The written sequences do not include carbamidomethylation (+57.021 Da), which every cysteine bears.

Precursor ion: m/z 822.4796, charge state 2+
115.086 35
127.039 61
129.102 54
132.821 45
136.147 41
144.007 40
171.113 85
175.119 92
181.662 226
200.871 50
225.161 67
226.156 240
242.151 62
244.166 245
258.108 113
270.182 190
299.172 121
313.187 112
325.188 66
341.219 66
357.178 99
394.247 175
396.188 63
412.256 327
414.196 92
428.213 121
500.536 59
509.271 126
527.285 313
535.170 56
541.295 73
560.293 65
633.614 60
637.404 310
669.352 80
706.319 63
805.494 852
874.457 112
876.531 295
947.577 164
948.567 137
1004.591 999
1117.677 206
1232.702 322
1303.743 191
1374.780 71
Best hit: IGVAADIGAAPAPKPAPK, probability 0.99
Mods: none
Monoisotopic mass: 1642.9406 Da
Precursor mass error: +2.4 ppm
Matched intensity: 77%
Source protein: Dihydrolipoyllysine-residue acetyltransferase component of pyruvate dehydrogenase complex (dlaT, P9WIS7)
Residues: 195-212
Taxon: Mycobacterium tuberculosis
Measured neutral mass: 1642.945 Da
Assignments:
115.086 35 unknown
127.039 61 unknown
129.102 54 y1-H2O
132.821 45 unknown
136.147 41 unknown
144.007 40 unknown
171.113 85 b2
175.119 92 unknown
181.662 226 unknown
200.871 50 unknown
225.161 67 unknown
226.156 240 y2-H2O
242.151 62 internal VAA
244.166 245 y2
258.108 113 internal AAD
270.182 190 b3
299.172 121 internal GVAA
313.187 112 internal IGAA
325.188 66 unknown
341.219 66 b4
357.178 99 internal VAAD
394.247 175 b5-H2O
396.188 63 unknown
412.256 327 b5
414.196 92 unknown
428.213 121 unknown
500.536 59 unknown
509.271 126 b6-H2O
527.285 313 b6
535.170 56 unknown
541.295 73 unknown
560.293 65 unknown
633.614 60 unknown
637.404 310 y6
669.352 80 unknown
706.319 63 unknown
805.494 852 y8
874.457 112 unknown
876.531 295 y9
947.577 164 y10
948.567 137 unknown
1004.591 999 y11
1117.677 206 y12
1232.702 322 b14
1303.743 191 y14
1374.780 71 y15

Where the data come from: Taxon: Mycobacterium tuberculosis H37Rv. Proteins were proteolysed with trypsin. Instrument of acquisition: Orbitrap Eclipse.